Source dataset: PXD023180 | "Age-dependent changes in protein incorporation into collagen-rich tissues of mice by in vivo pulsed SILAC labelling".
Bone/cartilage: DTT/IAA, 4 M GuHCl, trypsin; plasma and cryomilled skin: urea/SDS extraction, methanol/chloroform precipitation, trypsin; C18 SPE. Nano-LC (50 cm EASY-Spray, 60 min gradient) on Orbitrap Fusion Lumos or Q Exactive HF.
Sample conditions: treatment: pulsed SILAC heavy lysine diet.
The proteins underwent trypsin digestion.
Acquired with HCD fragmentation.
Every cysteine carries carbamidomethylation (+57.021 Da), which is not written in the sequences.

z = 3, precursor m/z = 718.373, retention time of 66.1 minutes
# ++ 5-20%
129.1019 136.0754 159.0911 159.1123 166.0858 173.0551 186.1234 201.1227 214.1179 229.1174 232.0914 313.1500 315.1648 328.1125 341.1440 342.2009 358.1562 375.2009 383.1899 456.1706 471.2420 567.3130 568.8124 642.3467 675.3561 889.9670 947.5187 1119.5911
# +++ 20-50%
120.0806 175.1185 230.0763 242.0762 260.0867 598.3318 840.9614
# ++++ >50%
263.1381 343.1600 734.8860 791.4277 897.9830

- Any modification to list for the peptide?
  No modification to report.

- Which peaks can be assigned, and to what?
  y1: 175.12
y4: 598.33
y9++: 568.81
y10++: 642.35
y12++: 734.89
y13++: 791.43
y14++: 840.96
y15++: 897.98
y16++: 947.52
b2: 173.06
b3: 260.09
y9-NH3: 1119.59
b3-H2O: 242.08
b4-H2O: 341.14
b5-NH3: 456.17
a3: 232.09
int(VN-CO): 186.12
int(VN): 214.12
Imm-F: 120.08
Imm-Y: 136.08

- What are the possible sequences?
  DGSVNVLGQFPAVRDFLYR
Estimated probability: 99%
Could also be: n/a

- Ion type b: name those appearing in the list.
  b2 and b3.

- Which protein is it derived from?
  Collagen alpha-3(VI) chain (Col6a3, E9PWQ3), residues 842 to 860.

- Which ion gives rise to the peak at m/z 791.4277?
  The identity of the m/z 791.4277 peak is y13++: the last 13 residues (LGQFPAVRDFLYR), charge 2+.